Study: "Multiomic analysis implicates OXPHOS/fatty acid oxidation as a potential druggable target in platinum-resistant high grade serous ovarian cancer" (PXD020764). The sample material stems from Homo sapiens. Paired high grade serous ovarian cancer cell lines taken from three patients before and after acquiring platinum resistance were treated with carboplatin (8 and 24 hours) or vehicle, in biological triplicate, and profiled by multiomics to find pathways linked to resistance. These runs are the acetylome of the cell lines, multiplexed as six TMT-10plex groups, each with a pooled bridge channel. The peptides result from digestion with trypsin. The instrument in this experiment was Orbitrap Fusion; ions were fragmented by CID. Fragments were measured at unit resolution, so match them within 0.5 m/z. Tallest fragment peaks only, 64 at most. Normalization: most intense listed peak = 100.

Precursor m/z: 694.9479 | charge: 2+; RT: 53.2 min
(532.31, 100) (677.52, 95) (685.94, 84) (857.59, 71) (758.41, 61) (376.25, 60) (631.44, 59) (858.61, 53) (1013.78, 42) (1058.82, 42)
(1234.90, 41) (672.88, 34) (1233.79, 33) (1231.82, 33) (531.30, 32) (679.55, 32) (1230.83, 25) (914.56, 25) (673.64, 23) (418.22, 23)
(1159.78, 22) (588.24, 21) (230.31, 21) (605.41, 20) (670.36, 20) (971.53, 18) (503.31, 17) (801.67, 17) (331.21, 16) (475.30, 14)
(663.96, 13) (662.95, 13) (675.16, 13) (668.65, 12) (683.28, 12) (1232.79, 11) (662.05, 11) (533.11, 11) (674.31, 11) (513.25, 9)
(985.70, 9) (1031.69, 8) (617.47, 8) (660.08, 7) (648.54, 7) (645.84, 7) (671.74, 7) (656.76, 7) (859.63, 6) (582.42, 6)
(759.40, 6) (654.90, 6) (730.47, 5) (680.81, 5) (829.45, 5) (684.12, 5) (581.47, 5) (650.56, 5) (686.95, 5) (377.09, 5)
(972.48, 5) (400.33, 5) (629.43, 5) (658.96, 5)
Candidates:
1) [TMT6plex]-TSLGK[Acetyl]VGVK[TMT6plex] (prob. 99%)
Formula: C57[13C]8H115N13[15N]2O17
Calculated monoisotopic mass: 1387.8804 Da
Mass error: +0.6 ppm
Share of listed intensity explained: 50%
Bond coverage: 8 of 8
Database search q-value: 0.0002
Neutral mass: 1387.881 Da
Stretches of unproven order: none
Ions assigned:
331.21,b1
376.25,y1
377.09,y1 13C
400.33,b2-H2O
418.22,b2
475.30,y2
503.31,a3
513.25,b3-H2O
531.30,b3
532.31,y3
533.11,y3 13C
588.24,b4
631.44,y4
685.94,p-H2O++
730.47,a5
758.41,b5
759.40,b5 13C
801.67,y5
829.45,a6
857.59,b6
914.56,b7
971.53,y7
972.48,y7 13C
1058.82,y8